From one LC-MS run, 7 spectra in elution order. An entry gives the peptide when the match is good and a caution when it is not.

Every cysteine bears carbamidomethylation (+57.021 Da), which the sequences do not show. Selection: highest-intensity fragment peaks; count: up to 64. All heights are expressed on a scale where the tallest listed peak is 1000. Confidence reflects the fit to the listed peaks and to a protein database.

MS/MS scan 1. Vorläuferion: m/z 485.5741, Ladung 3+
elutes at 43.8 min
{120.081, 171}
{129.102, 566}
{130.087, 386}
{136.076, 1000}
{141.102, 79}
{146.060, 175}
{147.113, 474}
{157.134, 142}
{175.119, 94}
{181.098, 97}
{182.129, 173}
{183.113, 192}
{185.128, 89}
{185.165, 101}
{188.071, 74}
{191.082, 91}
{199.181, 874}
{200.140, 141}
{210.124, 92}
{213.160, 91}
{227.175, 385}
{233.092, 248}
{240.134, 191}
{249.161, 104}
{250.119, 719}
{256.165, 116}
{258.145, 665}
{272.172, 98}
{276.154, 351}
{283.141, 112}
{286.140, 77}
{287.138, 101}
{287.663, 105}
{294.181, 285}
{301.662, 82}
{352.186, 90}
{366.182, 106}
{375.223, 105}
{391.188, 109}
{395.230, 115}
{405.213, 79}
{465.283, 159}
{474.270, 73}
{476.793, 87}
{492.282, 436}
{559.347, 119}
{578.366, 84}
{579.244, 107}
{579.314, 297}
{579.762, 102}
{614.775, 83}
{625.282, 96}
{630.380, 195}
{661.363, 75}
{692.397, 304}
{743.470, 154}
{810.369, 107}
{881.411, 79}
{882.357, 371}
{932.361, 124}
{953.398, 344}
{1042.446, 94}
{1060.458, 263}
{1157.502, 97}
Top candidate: LLAPGQEVYADEK with a sodium ion in place of a proton (+21.982 Da) (unlocalised)
Chance of being right: 0.90
Next best: none in contention
Peak assignments:
{120.081, 171} <?>
{129.102, 566} <y1-H2O>
{130.087, 386} <y1-NH3>
{136.076, 1000} <immonium Y>
{141.102, 79} <?>
{146.060, 175} <?>
{147.113, 474} <y1>
{157.134, 142} <?>
{175.119, 94} <?>
{181.098, 97} <?>
{182.129, 173} <?>
{183.113, 192} <?>
{185.128, 89} <?>
{185.165, 101} <?>
{188.071, 74} <?>
{191.082, 91} <?>
{199.181, 874} <a2>
{200.140, 141} <?>
{210.124, 92} <?>
{213.160, 91} <?>
{227.175, 385} <b2>
{233.092, 248} <?>
{240.134, 191} <?>
{249.161, 104} <?>
{250.119, 719} <?>
{256.165, 116} <?>
{258.145, 665} <y2-H2O>
{272.172, 98} <?>
{276.154, 351} <y2>
{283.141, 112} <int PGQ>
{286.140, 77} <?>
{287.138, 101} <?>
{287.663, 105} <?>
{294.181, 285} <?>
{301.662, 82} <?>
{352.186, 90} <?>
{366.182, 106} <?>
{375.223, 105} <?>
{391.188, 109} <y3>
{395.230, 115} <?>
{405.213, 79} <?>
{465.283, 159} <?>
{474.270, 73} <?>
{476.793, 87} <?>
{492.282, 436} <?>
{559.347, 119} <?>
{578.366, 84} <?>
{579.244, 107} <?>
{579.314, 297} <?>
{579.762, 102} <?>
{614.775, 83} <y11^2>
{625.282, 96} <y5>
{630.380, 195} <?>
{661.363, 75} <?>
{692.397, 304} <?>
{743.470, 154} <?>
{810.369, 107} <?>
{881.411, 79} <?>
{882.357, 371} <?>
{932.361, 124} <?>
{953.398, 344} <?>
{1042.446, 94} <y9-H2O>
{1060.458, 263} <y9>
{1157.502, 97} <y10>

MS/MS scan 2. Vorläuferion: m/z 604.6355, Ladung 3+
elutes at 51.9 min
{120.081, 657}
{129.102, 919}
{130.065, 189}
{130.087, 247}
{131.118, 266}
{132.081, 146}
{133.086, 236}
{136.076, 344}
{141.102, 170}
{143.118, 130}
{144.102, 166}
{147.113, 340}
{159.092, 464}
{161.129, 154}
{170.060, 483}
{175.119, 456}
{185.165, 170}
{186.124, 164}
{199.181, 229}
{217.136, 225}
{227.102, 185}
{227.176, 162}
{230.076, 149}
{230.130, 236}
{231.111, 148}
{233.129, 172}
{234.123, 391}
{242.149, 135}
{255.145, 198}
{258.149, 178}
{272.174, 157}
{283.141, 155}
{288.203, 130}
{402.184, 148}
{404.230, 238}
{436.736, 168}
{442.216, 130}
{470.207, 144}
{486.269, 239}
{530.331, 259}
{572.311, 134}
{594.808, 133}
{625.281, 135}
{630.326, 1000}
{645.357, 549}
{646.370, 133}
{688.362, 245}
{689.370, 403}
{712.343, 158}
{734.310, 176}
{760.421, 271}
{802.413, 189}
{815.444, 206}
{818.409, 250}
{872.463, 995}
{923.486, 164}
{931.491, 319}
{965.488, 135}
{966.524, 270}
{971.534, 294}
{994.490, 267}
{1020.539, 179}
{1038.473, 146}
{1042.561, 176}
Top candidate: no confident match

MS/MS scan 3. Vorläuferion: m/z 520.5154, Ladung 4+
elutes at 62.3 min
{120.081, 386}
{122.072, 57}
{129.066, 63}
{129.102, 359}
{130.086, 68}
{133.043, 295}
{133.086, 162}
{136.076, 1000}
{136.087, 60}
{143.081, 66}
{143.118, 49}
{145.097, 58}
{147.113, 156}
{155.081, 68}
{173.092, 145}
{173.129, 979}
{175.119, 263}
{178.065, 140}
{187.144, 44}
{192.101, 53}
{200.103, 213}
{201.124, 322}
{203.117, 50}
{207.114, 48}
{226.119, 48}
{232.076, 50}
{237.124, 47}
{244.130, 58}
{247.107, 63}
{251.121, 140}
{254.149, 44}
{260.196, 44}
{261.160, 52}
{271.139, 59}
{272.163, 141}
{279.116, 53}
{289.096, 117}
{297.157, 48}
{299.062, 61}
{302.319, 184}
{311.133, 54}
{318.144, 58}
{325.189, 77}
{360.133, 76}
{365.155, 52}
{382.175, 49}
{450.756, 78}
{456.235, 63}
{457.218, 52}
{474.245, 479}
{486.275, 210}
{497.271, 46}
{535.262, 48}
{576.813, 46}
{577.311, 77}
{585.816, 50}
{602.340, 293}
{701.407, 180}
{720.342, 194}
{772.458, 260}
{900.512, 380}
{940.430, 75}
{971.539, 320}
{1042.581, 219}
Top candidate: SLAAYTAACQAAGAAVKP[Oxidation]WR
Chance of being right: 0.50
Next best: SLAAYTAACQAAGAAVKPW[Oxidation]R (confidence 0.25); other (confidence 0.25)
Peak assignments (top candidate):
{120.081, 386} <?>
{122.072, 57} <?>
{129.066, 63} <int AG>
{129.102, 359} <?>
{130.086, 68} <?>
{133.043, 295} <immonium C(cam)>
{133.086, 162} <?>
{136.076, 1000} <immonium Y>
{136.087, 60} <?>
{143.081, 66} <int AA>
{143.118, 49} <?>
{145.097, 58} <int TA-CO>
{147.113, 156} <?>
{155.081, 68} <int TA-H2O>
{173.092, 145} <int TA>
{173.129, 979} <a2>
{175.119, 263} <y1>
{178.065, 140} <?>
{187.144, 44} <?>
{192.101, 53} <?>
{200.103, 213} <int QA>
{201.124, 322} <b2>
{203.117, 50} <?>
{207.114, 48} <?>
{226.119, 48} <int TAA-H2O>
{232.076, 50} <int AC>
{237.124, 47} <?>
{244.130, 58} <int TAA>
{247.107, 63} <?>
{251.121, 140} <?>
{254.149, 44} <b3-H2O>
{260.196, 44} <?>
{261.160, 52} <?>
{271.139, 59} <int QAA>
{272.163, 141} <b3>
{279.116, 53} <?>
{289.096, 117} <int CQ>
{297.157, 48} <?>
{299.062, 61} <?>
{302.319, 184} <?>
{311.133, 54} <?>
{318.144, 58} <?>
{325.189, 77} <b4-H2O>
{360.133, 76} <int ACQ>
{365.155, 52} <?>
{382.175, 49} <?>
{450.756, 78} <y8^2>
{456.235, 63} <y3-H2O>
{457.218, 52} <y3-NH3>
{474.245, 479} <y3>
{486.275, 210} <y9^2>
{497.271, 46} <?>
{535.262, 48} <?>
{576.813, 46} <?>
{577.311, 77} <y11-NH3^2>
{585.816, 50} <y11^2>
{602.340, 293} <y4>
{701.407, 180} <y5>
{720.342, 194} <?>
{772.458, 260} <y6>
{900.512, 380} <y8>
{940.430, 75} <?>
{971.539, 320} <y9>
{1042.581, 219} <y10>

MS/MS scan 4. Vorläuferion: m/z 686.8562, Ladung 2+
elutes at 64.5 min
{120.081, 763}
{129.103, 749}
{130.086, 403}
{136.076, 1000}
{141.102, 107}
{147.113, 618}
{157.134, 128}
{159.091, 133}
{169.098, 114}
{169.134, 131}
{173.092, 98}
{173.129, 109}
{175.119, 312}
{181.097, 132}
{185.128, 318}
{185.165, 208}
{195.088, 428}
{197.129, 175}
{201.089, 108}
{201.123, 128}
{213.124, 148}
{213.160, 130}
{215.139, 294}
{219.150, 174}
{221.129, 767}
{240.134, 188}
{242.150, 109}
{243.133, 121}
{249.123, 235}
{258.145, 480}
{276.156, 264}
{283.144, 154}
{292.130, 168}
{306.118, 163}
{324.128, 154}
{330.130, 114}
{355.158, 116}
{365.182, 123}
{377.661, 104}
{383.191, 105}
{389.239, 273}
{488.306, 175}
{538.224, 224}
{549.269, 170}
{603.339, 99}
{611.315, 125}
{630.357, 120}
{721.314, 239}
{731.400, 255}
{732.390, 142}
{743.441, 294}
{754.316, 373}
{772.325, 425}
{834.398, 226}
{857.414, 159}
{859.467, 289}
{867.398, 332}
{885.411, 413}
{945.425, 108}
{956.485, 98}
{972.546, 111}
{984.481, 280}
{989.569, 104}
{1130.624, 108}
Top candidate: HGEE[Methyl]AFSIVLEK
Chance of being right: 0.85
Next best: other (confidence 0.15)
Error: -4.1 ppm
Peak assignments:
{120.081, 763} <immonium F>
{129.103, 749} <y1-H2O>
{130.086, 403} <y1-NH3>
{136.076, 1000} <?>
{141.102, 107} <?>
{147.113, 618} <y1>
{157.134, 128} <?>
{159.091, 133} <?>
{169.098, 114} <?>
{169.134, 131} <?>
{173.092, 98} <?>
{173.129, 109} <?>
{175.119, 312} <?>
{181.097, 132} <?>
{185.128, 318} <?>
{185.165, 208} <?>
{195.088, 428} <b2>
{197.129, 175} <?>
{201.089, 108} <?>
{201.123, 128} <?>
{213.124, 148} <?>
{213.160, 130} <?>
{215.139, 294} <?>
{219.150, 174} <?>
{221.129, 767} <?>
{240.134, 188} <?>
{242.150, 109} <?>
{243.133, 121} <?>
{249.123, 235} <?>
{258.145, 480} <y2-H2O>
{276.156, 264} <y2>
{283.144, 154} <?>
{292.130, 168} <?>
{306.118, 163} <b3-H2O>
{324.128, 154} <b3>
{330.130, 114} <int GEE[Methyl]>
{355.158, 116} <?>
{365.182, 123} <?>
{377.661, 104} <b7-H2O^2>
{383.191, 105} <?>
{389.239, 273} <y3>
{488.306, 175} <y4>
{538.224, 224} <b5>
{549.269, 170} <?>
{603.339, 99} <?>
{611.315, 125} <?>
{630.357, 120} <?>
{721.314, 239} <?>
{731.400, 255} <?>
{732.390, 142} <?>
{743.441, 294} <?>
{754.316, 373} <b7-H2O>
{772.325, 425} <b7>
{834.398, 226} <?>
{857.414, 159} <a8>
{859.467, 289} <?>
{867.398, 332} <b8-H2O>
{885.411, 413} <b8>
{945.425, 108} <?>
{956.485, 98} <a9>
{972.546, 111} <?>
{984.481, 280} <b9>
{989.569, 104} <?>
{1130.624, 108} <?>

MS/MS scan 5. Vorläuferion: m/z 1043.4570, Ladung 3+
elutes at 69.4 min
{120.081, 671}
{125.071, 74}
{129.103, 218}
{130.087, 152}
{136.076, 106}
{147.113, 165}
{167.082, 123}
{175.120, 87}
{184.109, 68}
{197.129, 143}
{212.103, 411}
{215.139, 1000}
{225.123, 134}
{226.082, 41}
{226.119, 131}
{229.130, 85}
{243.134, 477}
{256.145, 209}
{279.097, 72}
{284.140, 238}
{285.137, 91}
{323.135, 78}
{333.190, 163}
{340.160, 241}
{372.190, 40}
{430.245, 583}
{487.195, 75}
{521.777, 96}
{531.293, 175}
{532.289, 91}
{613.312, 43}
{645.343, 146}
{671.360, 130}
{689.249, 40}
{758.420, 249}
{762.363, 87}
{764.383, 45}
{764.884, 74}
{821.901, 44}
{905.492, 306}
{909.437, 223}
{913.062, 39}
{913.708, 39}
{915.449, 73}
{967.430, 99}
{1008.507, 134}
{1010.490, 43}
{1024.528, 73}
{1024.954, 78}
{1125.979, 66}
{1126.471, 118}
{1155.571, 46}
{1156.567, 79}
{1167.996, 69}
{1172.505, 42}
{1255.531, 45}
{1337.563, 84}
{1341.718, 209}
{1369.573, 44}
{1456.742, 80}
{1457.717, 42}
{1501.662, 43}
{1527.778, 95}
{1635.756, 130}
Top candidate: EIFP[Oxidation]NQMSDDCMDADGNKHFLNTPWK picked at isotope +2
Chance of being right: 0.50
Next best: EIFPNQM[Oxidation]SDDCMDADGNKHFLNTPWK picked at isotope +2 (confidence 0.40); EIFPN[Deamidated]QM[Oxidation]SDDCMDADGNKHFLNTPWK picked at isotope +1 (confidence 0.05)
Peak assignments (top candidate):
{120.081, 671} <immonium F>
{125.071, 74} <?>
{129.103, 218} <y1-H2O>
{130.087, 152} <y1-NH3>
{136.076, 106} <?>
{147.113, 165} <y1>
{167.082, 123} <?>
{175.120, 87} <?>
{184.109, 68} <?>
{197.129, 143} <?>
{212.103, 411} <?>
{215.139, 1000} <a2>
{225.123, 134} <b2-H2O>
{226.082, 41} <?>
{226.119, 131} <?>
{229.130, 85} <?>
{243.134, 477} <b2>
{256.145, 209} <int PW-CO>
{279.097, 72} <?>
{284.140, 238} <int PW>
{285.137, 91} <?>
{323.135, 78} <?>
{333.190, 163} <y2>
{340.160, 241} <?>
{372.190, 40} <b3-H2O>
{430.245, 583} <y3>
{487.195, 75} <int P[Oxidation]NQM>
{521.777, 96} <y8^2>
{531.293, 175} <y4>
{532.289, 91} <?>
{613.312, 43} <?>
{645.343, 146} <y5>
{671.360, 130} <y11^2>
{689.249, 40} <?>
{758.420, 249} <y6>
{762.363, 87} <?>
{764.383, 45} <y13^2>
{764.884, 74} <y13^2 iso1>
{821.901, 44} <y14^2>
{905.492, 306} <y7>
{909.437, 223} <?>
{913.062, 39} <?>
{913.708, 39} <?>
{915.449, 73} <?>
{967.430, 99} <y16^2>
{1008.507, 134} <?>
{1010.490, 43} <?>
{1024.528, 73} <y8-H2O>
{1024.954, 78} <y17^2>
{1125.979, 66} <y19^2>
{1126.471, 118} <y19^2 iso1>
{1155.571, 46} <?>
{1156.567, 79} <?>
{1167.996, 69} <?>
{1172.505, 42} <?>
{1255.531, 45} <y21^2>
{1337.563, 84} <?>
{1341.718, 209} <y11>
{1369.573, 44} <?>
{1456.742, 80} <y12>
{1457.717, 42} <?>
{1501.662, 43} <?>
{1527.778, 95} <y13>
{1635.756, 130} <?>

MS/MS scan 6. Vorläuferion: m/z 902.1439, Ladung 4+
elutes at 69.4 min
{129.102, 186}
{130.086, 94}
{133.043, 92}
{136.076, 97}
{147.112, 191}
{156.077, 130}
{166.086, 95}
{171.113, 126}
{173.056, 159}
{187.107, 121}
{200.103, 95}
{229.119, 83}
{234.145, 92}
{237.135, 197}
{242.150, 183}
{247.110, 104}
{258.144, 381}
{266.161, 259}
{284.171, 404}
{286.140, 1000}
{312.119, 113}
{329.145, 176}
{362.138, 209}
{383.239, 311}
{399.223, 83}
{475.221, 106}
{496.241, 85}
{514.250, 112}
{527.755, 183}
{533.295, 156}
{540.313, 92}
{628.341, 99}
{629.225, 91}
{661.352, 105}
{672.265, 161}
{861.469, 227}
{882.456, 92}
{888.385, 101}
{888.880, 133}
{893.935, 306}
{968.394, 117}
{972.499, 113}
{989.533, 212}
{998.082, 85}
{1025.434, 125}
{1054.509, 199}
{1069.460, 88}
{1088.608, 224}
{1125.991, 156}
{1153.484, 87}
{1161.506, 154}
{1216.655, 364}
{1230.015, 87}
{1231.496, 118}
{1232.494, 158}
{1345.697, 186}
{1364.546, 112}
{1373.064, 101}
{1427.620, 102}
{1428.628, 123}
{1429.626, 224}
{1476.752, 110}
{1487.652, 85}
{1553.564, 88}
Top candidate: DGLLDVM[Oxidation]VGDNHAAMLCGACGNFDGDRNNDVHK picked at isotope +2
Chance of being right: 0.98
Next best: none in contention
Peak assignments:
{129.102, 186} <y1-H2O>
{130.086, 94} <y1-NH3>
{133.043, 92} <immonium C(cam)>
{136.076, 97} <?>
{147.112, 191} <y1>
{156.077, 130} <?>
{166.086, 95} <?>
{171.113, 126} <int GL>
{173.056, 159} <b2>
{187.107, 121} <?>
{200.103, 95} <?>
{229.119, 83} <int LD>
{234.145, 92} <?>
{237.135, 197} <int VH>
{242.150, 183} <?>
{247.110, 104} <int VM[Oxidation]>
{258.144, 381} <a3>
{266.161, 259} <y2-H2O>
{284.171, 404} <y2>
{286.140, 1000} <b3>
{312.119, 113} <?>
{329.145, 176} <int NDV>
{362.138, 209} <int DVM[Oxidation]>
{383.239, 311} <y3>
{399.223, 83} <b4>
{475.221, 106} <int LDVM[Oxidation]>
{496.241, 85} <b5-H2O>
{514.250, 112} <b5>
{527.755, 183} <y9^2>
{533.295, 156} <?>
{540.313, 92} <?>
{628.341, 99} <?>
{629.225, 91} <?>
{661.352, 105} <?>
{672.265, 161} <?>
{861.469, 227} <?>
{882.456, 92} <y7>
{888.385, 101} <y16^2>
{888.880, 133} <y16^2 iso1>
{893.935, 306} <?>
{968.394, 117} <y17^2>
{972.499, 113} <?>
{989.533, 212} <?>
{998.082, 85} <b28^3>
{1025.434, 125} <?>
{1054.509, 199} <y9>
{1069.460, 88} <?>
{1088.608, 224} <?>
{1125.991, 156} <y20^2>
{1153.484, 87} <?>
{1161.506, 154} <y21^2>
{1216.655, 364} <?>
{1230.015, 87} <y22^2>
{1231.496, 118} <?>
{1232.494, 158} <?>
{1345.697, 186} <?>
{1364.546, 112} <y25-NH3^2>
{1373.064, 101} <y25^2>
{1427.620, 102} <?>
{1428.628, 123} <?>
{1429.626, 224} <?>
{1476.752, 110} <?>
{1487.652, 85} <y13>
{1553.564, 88} <?>

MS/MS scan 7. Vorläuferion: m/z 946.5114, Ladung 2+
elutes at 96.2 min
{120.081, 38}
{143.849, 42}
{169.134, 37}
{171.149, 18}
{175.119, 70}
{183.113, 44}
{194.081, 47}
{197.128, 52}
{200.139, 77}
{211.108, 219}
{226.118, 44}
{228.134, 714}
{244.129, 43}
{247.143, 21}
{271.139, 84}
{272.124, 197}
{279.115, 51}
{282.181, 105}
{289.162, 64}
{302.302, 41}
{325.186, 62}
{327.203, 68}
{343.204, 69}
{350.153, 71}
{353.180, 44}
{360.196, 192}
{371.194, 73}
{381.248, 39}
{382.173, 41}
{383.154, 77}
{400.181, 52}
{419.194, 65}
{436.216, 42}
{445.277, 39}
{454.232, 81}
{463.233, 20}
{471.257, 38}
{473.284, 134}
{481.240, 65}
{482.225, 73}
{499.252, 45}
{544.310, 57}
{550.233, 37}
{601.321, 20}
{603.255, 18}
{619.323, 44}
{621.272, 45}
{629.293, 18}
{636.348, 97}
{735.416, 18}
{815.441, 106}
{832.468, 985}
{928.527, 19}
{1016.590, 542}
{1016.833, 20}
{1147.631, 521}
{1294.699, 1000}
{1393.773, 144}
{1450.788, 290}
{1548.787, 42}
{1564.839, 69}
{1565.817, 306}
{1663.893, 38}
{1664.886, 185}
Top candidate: VQVN[Deamidated]GVFMALPVYLAGGR
Chance of being right: 0.99
Next best: none in contention
Error: +3.0 ppm
Peak assignments:
{120.081, 38} <immonium F>
{143.849, 42} <?>
{169.134, 37} <int PV-CO>
{171.149, 18} <?>
{175.119, 70} <y1>
{183.113, 44} <?>
{194.081, 47} <?>
{197.128, 52} <int PV>
{200.139, 77} <a2>
{211.108, 219} <b2-NH3>
{226.118, 44} <?>
{228.134, 714} <b2>
{244.129, 43} <?>
{247.143, 21} <int VF>
{271.139, 84} <?>
{272.124, 197} <int VN[Deamidated]G>
{279.115, 51} <int FM>
{282.181, 105} <int ALP>
{289.162, 64} <y3>
{302.302, 41} <?>
{325.186, 62} <?>
{327.203, 68} <b3>
{343.204, 69} <?>
{350.153, 71} <int FMA>
{353.180, 44} <?>
{360.196, 192} <y4>
{371.194, 73} <int VN[Deamidated]GV>
{381.248, 39} <int ALPV>
{382.173, 41} <?>
{383.154, 77} <?>
{400.181, 52} <int QVN[Deamidated]G>
{419.194, 65} <int N[Deamidated]GVF>
{436.216, 42} <?>
{445.277, 39} <?>
{454.232, 81} <?>
{463.233, 20} <?>
{471.257, 38} <a5>
{473.284, 134} <y5>
{481.240, 65} <b5-H2O>
{482.225, 73} <b5-NH3>
{499.252, 45} <b5>
{544.310, 57} <int PVYLA>
{550.233, 37} <?>
{601.321, 20} <?>
{603.255, 18} <?>
{619.323, 44} <y6-NH3>
{621.272, 45} <?>
{629.293, 18} <?>
{636.348, 97} <y6>
{735.416, 18} <y7>
{815.441, 106} <y8-NH3>
{832.468, 985} <y8>
{928.527, 19} <y9-NH3>
{1016.590, 542} <y10>
{1016.833, 20} <?>
{1147.631, 521} <y11>
{1294.699, 1000} <y12>
{1393.773, 144} <y13>
{1450.788, 290} <y14>
{1548.787, 42} <y15-NH3>
{1564.839, 69} <?>
{1565.817, 306} <y15>
{1663.893, 38} <?>
{1664.886, 185} <y16>

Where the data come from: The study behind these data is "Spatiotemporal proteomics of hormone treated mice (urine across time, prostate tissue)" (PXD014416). The biological source of the sample is Mus musculus. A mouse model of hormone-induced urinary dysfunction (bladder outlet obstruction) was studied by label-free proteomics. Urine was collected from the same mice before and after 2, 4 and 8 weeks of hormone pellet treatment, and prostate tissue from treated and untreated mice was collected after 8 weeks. Recorded for this sample: material: prostate; treatment: untreated; time: 8 weeks. Protease for the digest: trypsin. Spectra from Q Exactive, fragmentation method HCD.